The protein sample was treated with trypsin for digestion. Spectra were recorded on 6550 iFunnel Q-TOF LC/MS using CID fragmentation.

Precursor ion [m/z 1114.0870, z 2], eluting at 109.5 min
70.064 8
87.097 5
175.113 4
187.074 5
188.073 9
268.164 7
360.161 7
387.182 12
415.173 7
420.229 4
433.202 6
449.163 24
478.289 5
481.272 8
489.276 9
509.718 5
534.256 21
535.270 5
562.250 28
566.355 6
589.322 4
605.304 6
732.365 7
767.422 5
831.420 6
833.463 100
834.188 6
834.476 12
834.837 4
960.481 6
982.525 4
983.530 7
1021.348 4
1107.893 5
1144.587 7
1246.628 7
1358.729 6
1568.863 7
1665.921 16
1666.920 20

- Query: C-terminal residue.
  The residue is arginine (R).

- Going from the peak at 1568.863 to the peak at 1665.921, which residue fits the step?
  For a gap of 97.058, the match is proline (P), with residue mass 97.053.

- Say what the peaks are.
  imm(P) = 70.06 | internal GLP = 268.16 | b(4)+ = 449.16 | y(4)+ = 489.28 | a(5)+ = 534.26 | b(5)+ = 562.25 | y(6)+ = 732.37 | y(7)+ = 831.42 | y(15)++ = 833.46 | y(8)+ = 960.48 | b(9)+ = 982.53 | y(10)+ = 1144.59 | y(12)+ = 1358.73 | y(14)+ = 1568.86 | y(15)+ = 1665.92 | y(15)+ isotope = 1666.92

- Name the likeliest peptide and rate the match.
  FDEGLPPILTALEVQDNSIR
P(correct): 99%